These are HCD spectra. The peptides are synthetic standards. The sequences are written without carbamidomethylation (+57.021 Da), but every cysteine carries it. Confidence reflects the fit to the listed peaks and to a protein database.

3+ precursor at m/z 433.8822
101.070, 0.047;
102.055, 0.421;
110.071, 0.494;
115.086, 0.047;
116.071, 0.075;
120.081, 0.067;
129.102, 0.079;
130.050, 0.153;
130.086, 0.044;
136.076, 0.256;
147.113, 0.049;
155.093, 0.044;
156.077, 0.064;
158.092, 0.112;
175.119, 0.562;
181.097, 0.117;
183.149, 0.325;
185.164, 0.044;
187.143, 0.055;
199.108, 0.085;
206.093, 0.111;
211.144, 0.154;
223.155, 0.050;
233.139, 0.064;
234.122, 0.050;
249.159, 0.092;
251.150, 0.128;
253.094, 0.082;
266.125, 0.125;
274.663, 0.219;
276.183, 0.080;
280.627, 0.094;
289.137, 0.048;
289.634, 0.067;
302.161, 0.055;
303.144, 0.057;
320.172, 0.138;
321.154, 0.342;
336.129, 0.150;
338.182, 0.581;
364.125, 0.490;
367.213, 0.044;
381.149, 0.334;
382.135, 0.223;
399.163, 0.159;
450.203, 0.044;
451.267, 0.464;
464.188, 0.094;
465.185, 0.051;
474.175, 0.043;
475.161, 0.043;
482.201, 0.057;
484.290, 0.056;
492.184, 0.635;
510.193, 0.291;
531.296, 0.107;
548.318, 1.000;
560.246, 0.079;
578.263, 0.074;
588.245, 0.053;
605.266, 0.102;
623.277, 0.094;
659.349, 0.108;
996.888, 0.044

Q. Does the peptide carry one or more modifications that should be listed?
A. No, none to report.

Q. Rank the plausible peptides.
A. EDHQLEPIYR 0.99

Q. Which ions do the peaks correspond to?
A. {"175.119": "y1+", "338.182": "y2+", "451.267": "y3+", "548.318": "y4+", "274.663": "y4++", "382.135": "b3+", "510.193": "b4+", "623.277": "b5+", "158.092": "y1-NH3+", "320.172": "y2-H2O+", "321.154": "y2-NH3+", "531.296": "y4-NH3+", "659.349": "y5-H2O+", "364.125": "b3-H2O+", "492.184": "b4-H2O+", "605.266": "b5-H2O+", "102.055": "a1+", "482.201": "a4+", "183.149": "internal PI-CO", "211.144": "internal PI", "253.094": "internal DH", "266.125": "internal HQ", "381.149": "internal DHQ", "101.070": "imm. Q", "110.071": "imm. H", "136.076": "imm. Y"}

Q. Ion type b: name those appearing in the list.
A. b3, b4 and b5.

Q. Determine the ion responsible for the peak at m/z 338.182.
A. The ion observed at m/z 338.182 is y2+. It represents the last 2 residues (YR), charge 1+.